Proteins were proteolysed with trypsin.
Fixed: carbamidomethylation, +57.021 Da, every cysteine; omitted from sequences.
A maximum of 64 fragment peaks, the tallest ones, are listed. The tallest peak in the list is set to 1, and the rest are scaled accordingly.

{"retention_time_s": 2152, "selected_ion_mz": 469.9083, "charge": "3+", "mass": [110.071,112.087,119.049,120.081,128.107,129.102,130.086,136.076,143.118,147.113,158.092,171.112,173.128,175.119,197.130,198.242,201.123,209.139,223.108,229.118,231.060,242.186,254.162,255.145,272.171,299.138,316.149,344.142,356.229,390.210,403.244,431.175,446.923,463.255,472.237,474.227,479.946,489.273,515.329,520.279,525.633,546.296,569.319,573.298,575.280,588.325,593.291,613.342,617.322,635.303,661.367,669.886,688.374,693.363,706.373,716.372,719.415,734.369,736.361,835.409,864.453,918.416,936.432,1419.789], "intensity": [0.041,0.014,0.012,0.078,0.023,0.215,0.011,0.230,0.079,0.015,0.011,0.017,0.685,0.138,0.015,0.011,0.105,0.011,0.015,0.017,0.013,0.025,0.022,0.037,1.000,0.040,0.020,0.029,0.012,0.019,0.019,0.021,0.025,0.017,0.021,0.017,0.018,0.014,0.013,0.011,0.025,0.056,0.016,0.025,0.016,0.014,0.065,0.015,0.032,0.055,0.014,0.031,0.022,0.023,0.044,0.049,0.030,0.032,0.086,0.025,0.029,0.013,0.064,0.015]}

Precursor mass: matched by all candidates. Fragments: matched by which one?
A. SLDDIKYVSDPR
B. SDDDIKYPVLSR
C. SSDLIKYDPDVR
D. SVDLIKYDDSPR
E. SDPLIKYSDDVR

A
Matched b and y fragment ions: 10 for A, 1 for B, 2 for C, 3 for D and 1 for E.

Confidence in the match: 99%
Labelled peaks:
* 175.119 = y1+
* 272.171 = y2+
* 474.227 = y4+
* 573.298 = y5+
* 736.361 = y6+
* 864.453 = y7+
* 489.273 = y8++
* 201.123 = b2+
* 316.149 = b3+
* 431.175 = b4+
* 158.092 = y1-NH3+
* 254.162 = y2-H2O+
* 255.145 = y2-NH3+
* 173.128 = a2+
* 229.118 = LD internal
* 231.060 = DD internal
* 242.186 = IK internal
* 344.142 = LDD internal
* 472.237 = DDIK internal
* 520.279 = DIKY internal
* 112.087 = imm R-NH3
* 136.076 = imm Y
Further peaks fit a co-eluting peptide: RFVPSEFGVNTR, 3+, precursor 470.25. Ions: y3+ 390.210, b3+ 403.244, y5+ 546.296, y6+ 693.363, b6+ 716.372